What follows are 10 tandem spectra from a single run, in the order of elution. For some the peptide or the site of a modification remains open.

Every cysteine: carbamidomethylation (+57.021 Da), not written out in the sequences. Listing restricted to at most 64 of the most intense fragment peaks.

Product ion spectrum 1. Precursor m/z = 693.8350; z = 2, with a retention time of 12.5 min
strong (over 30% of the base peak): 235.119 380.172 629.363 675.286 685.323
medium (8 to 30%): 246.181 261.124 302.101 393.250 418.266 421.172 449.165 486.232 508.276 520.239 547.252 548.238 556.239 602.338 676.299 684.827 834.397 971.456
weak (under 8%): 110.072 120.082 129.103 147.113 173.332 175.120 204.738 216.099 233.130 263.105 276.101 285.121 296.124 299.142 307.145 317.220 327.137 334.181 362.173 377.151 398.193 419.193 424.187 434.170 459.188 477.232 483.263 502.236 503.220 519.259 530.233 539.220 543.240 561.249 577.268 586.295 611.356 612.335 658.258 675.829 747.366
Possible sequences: {"QSSIHSGGETVER": "highly likely"}
Calculated monoisotopic mass: 1385.6535 Da | Cleavages seen: 5 of 12 | Stretches of unproven order: Q1-S2, S3-I4, G7-E12
Fragment ions: {"y1": 175.12, "y7": 747.37, "y8": 834.40, "y9": 971.46, "y9(2+)": 486.23, "y11(2+)": 586.30, "b2": 216.10, "y9-18(2+)": 477.23, "b3-18": 285.12, "prec-18(2+)": 684.83, "prec-17(2+)": 685.32, "imm(H)": 110.07}

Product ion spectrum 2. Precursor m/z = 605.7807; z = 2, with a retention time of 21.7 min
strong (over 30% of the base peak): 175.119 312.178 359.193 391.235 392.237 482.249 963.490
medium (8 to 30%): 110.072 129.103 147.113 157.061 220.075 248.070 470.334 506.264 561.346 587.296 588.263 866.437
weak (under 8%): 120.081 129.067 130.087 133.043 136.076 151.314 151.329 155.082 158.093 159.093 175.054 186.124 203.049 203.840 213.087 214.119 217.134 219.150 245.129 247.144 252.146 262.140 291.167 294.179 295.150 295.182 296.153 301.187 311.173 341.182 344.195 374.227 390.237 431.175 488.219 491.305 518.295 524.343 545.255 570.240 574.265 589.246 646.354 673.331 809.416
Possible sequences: {"CSPGYQQVGSK": "almost certain"}
Calculated monoisotopic mass: 1209.5448 Da | Cleavages seen: 8 of 10 | Stretches of unproven order: C1-S2, G9-S10
Fragment ions: {"y1": 147.11, "y3": 291.17, "y4": 390.24, "y5": 518.30, "y6": 646.35, "y7": 809.42, "y8": 866.44, "y9": 963.49, "y9(2+)": 482.25, "b2": 248.07, "y1-18": 129.10, "y1-17": 130.09, "a1": 133.04, "a2": 220.08, "PGYQQ internal": 574.27, "PGYQQV internal": 673.33, "imm(Y)": 136.08}

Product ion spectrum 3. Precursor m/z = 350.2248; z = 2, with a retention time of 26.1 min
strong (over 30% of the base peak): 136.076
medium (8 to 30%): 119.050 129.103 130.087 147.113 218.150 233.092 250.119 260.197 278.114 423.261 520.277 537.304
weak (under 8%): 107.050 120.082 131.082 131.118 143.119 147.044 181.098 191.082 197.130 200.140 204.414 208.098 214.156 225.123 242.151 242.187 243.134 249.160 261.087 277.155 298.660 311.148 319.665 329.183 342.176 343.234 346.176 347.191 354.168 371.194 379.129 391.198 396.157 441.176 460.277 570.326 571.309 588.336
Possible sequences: {"ASVVPVK": "more likely than not"}
Fragment ions: {"y1": 147.11, "y3": 343.23, "y1-18": 129.10, "y1-17": 130.09, "a2": 131.08}

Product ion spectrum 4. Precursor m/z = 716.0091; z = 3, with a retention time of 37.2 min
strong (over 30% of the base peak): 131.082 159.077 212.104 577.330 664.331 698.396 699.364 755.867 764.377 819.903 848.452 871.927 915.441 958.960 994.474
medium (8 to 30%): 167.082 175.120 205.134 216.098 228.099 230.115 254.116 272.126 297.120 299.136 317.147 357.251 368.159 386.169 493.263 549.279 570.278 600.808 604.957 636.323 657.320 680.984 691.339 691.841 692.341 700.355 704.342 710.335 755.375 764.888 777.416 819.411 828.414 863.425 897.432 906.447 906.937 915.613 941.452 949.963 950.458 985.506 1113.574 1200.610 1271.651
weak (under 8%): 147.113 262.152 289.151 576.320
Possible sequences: {"ASASSSQQQASQHALSSEVSR": "almost certain"}
Calculated monoisotopic mass: 2145.0047 Da | Cleavages seen: 17 of 20 | Stretches of unproven order: A1-S2, S17-V19
Fragment ions: {"y1": 175.12, "y2": 262.15, "y5(2+)": 289.15, "y6": 664.33, "y7": 777.42, "y8": 848.45, "y9": 985.51, "y9(2+)": 493.26, "y10": 1113.57, "y11": 1200.61, "y11(2+)": 600.81, "y12": 1271.65, "y12(2+)": 636.32, "y13(2+)": 700.36, "y14(2+)": 764.38, "y15(2+)": 828.41, "y16(2+)": 871.93, "y17(2+)": 915.44, "y18(2+)": 958.96, "y19(2+)": 994.47, "b2": 159.08, "b3": 230.12, "b4": 317.15, "y13-18(2+)": 691.34, "y13-17(2+)": 691.84, "y14-18(2+)": 755.38, "y14-17(2+)": 755.87, "y15-18(2+)": 819.41, "y15-17(2+)": 819.90, "y16-17(2+)": 863.43, "y17-18(2+)": 906.45, "y17-17(2+)": 906.94, "y18-18(2+)": 949.96, "y18-17(2+)": 950.46, "b3-18": 212.10, "b4-18": 299.14, "b5-18": 386.17, "a2": 131.08, "prec-17(3+)": 710.34, "SQ internal": 216.10, "y13-17(2+)+i": 692.34}

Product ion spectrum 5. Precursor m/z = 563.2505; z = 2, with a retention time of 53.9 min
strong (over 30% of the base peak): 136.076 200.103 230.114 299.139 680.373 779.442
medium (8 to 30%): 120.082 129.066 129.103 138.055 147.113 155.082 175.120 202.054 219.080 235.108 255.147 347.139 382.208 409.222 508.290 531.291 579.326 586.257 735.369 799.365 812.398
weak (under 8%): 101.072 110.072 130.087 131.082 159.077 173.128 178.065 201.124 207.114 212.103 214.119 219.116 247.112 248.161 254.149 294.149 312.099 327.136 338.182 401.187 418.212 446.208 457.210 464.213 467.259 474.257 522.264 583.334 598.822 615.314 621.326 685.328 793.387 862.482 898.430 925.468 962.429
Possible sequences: {"YYNVEYM(+15.99)K": "almost certain"}
Calculated monoisotopic mass: 1124.4848 Da | Cleavages seen: 7 of 7 | Stretches of unproven order: none
Fragment ions: {"y1": 147.11, "y2": 294.15, "y3": 457.21, "y4": 586.26, "y5": 685.33, "y6": 799.37, "y7": 962.43, "b2": 327.14, "y1-18": 129.10, "y1-17": 130.09, "y5-64": 621.33, "y6-64": 735.37, "y7-64": 898.43, "a2": 299.14, "imm(Y)": 136.08}
Likely interfering peptide: GAAM(+15.99)VTAVAYR, charge 2, m/z 563.29; its peaks: b2 129.07, y1 175.12, b3 200.10, y2 338.18, b4 347.14, y3 409.22, b5 446.21, y4 508.29, y5 579.33, y6 680.37, y7 779.44

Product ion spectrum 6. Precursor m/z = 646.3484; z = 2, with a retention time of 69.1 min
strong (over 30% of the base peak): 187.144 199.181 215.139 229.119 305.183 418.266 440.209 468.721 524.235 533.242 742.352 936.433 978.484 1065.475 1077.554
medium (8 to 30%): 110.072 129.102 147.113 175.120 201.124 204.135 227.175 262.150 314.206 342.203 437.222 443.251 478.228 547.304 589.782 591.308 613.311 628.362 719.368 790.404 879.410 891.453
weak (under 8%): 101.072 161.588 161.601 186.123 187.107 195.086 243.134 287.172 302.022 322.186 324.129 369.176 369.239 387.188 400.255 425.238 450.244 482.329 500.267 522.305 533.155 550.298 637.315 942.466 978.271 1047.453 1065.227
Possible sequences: {"TIVSTAQISESR": "almost certain"}
Calculated monoisotopic mass: 1290.6779 Da | Cleavages seen: 9 of 11 | Stretches of unproven order: T1-I2, S9-E10
Fragment ions: {"y1": 175.12, "y2": 262.15, "y4": 478.23, "y5": 591.31, "y6": 719.37, "y7": 790.40, "y8": 891.45, "y9": 978.48, "y10": 1077.55, "b2": 215.14, "b3": 314.21, "y8-18(2+)": 437.22, "a2": 187.14, "imm(Q)": 101.07}

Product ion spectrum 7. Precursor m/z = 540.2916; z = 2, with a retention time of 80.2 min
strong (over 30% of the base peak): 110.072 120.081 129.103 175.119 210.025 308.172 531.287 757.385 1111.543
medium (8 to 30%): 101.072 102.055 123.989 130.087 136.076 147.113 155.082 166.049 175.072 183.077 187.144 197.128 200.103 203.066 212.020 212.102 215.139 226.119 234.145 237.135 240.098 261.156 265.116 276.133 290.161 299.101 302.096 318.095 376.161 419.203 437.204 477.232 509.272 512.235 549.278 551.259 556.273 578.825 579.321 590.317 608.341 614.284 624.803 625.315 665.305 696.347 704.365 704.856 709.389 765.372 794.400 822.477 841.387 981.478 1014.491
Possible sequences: {"QELTVFQSK": "almost certain"}
Calculated monoisotopic mass: 1078.5659 Da | Cleavages seen: 6 of 8 | Stretches of unproven order: Q1-E2, F6-Q7
Fragment ions: {"y1": 147.11, "y2": 234.15, "y4": 509.27, "y5": 608.34, "y6": 709.39, "y7": 822.48, "y1-18": 129.10, "y1-17": 130.09, "b2-18": 240.10, "a1": 101.07, "prec-18(2+)": 531.29, "imm(E)": 102.06, "imm(F)": 120.08}

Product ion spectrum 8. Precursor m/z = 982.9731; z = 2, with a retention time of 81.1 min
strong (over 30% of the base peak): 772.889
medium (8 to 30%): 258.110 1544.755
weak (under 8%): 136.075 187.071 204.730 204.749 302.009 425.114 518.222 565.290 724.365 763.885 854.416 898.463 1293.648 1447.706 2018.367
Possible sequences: {"DAAYPPGPPSNPHVTDTTK": "highly likely"}
Calculated monoisotopic mass: 1963.9276 Da | Cleavages seen: 7 of 18 | Stretches of unproven order: D1-A2, P6-G7, P8-N11, P12-V14, T15-K19
Fragment ions: {"y5": 565.29, "y8": 898.46, "y12": 1293.65, "y14": 1447.71, "y14(2+)": 724.37, "y15": 1544.76, "y15(2+)": 772.89, "y16(2+)": 854.42, "b2": 187.07, "b3": 258.11, "b5": 518.22, "y15-18(2+)": 763.89, "imm(Y)": 136.08}

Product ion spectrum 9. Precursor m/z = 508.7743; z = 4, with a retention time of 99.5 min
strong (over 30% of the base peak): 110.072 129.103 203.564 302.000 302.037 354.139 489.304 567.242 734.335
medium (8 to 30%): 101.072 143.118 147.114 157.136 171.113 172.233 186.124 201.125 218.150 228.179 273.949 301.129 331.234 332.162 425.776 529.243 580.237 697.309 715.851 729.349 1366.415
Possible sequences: {"TDHPEIGEGKPTPALSALAK": "highly likely"}
Calculated monoisotopic mass: 2031.0637 Da | Cleavages seen: 7 of 19 | Stretches of unproven order: T1-H3, P4-E5, I6-A14, S16-A17
Fragment ions: {"y1": 147.11, "y2": 218.15, "y3": 331.23, "y5": 489.30, "b3": 354.14, "b5": 580.24, "b14(2+)": 715.85, "y1-18": 129.10, "y2-17": 201.13, "imm(H)": 110.07}

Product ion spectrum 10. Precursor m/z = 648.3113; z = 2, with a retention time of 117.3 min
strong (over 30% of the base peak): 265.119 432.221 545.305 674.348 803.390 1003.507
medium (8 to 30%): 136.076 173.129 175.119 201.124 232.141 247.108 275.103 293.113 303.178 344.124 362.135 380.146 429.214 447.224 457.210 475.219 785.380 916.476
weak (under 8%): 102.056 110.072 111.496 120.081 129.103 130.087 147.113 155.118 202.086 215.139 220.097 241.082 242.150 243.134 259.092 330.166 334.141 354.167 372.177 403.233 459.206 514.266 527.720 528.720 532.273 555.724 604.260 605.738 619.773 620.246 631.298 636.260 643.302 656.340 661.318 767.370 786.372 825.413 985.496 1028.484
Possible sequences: {"EYSIEEIEAGR": "almost certain"}
Calculated monoisotopic mass: 1294.6041 Da | Cleavages seen: 9 of 10 | Stretches of unproven order: E1-Y2
Fragment ions: {"y1": 175.12, "y2": 232.14, "y3": 303.18, "y4": 432.22, "y5": 545.31, "y6": 674.35, "y7": 803.39, "y8": 916.48, "y9": 1003.51, "b2": 293.11, "b3": 380.15, "y6-18": 656.34, "y7-18": 785.38, "y9-18": 985.50, "b2-18": 275.10, "b3-18": 362.14, "b4-18": 475.22, "b5-18": 604.26, "a1": 102.06, "a2": 265.12, "SI-28 internal": 173.13, "SI internal": 201.12, "IE-28 internal": 215.14, "EE-18 internal": 241.08, "IE internal": 243.13, "EE internal": 259.09, "SIE internal": 330.17, "IEE-18 internal": 354.17, "IEE internal": 372.18, "SIEE internal": 459.21, "imm(Y)": 136.08}

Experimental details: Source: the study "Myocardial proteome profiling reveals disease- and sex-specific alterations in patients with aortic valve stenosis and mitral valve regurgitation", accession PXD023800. Sample: Homo sapiens. Left ventricular myocardial biopsies from patients with aortic valve stenosis, mitral valve regurgitation and healthy donor hearts were profiled by label-free proteomics to find disease- and sex-specific protein changes. Individual samples were measured on an Orbitrap Fusion, and a pooled reference peptide mix from all groups was measured on a Q Exactive HF-X. Conditions of this sample: run type: pooled QC; method: Q Exactive HF-X, label-free data-dependent acquisition, unfractionated. Cleavage enzyme: trypsin. The technique used to fragment the peptides was HCD.